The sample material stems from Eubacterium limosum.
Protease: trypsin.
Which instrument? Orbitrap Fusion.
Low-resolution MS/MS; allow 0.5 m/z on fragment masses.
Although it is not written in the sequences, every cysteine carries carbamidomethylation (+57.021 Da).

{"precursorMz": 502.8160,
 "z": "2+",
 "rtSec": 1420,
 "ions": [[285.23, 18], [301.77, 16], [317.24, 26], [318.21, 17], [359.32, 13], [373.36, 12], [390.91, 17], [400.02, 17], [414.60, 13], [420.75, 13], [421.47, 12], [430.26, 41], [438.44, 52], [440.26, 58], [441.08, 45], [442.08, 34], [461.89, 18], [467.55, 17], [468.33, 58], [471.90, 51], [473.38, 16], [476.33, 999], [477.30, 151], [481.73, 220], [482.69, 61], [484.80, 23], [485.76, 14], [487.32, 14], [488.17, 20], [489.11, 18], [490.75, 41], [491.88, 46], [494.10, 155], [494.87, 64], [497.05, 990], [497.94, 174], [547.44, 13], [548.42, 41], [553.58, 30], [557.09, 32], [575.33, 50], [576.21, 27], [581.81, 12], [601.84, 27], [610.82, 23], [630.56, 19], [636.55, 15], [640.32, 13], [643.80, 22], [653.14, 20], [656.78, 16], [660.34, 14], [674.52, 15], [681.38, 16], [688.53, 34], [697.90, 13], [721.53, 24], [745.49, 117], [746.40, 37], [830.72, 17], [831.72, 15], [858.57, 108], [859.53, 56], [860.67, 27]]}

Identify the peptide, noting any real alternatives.
RVYGVLGIK
Assignment confidence: fairly high

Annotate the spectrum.
317.24,y3
430.26,y4
476.33,b4
477.30,b4 13C
494.10,parent-H2O^2
575.33,b5
688.53,b6
745.49,b7
746.40,b7 13C
858.57,b8
859.53,b8 13C

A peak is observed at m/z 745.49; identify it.
m/z 745.49 is identified as b7, representing the first 7 residues (RVYGVLG), charge 1+.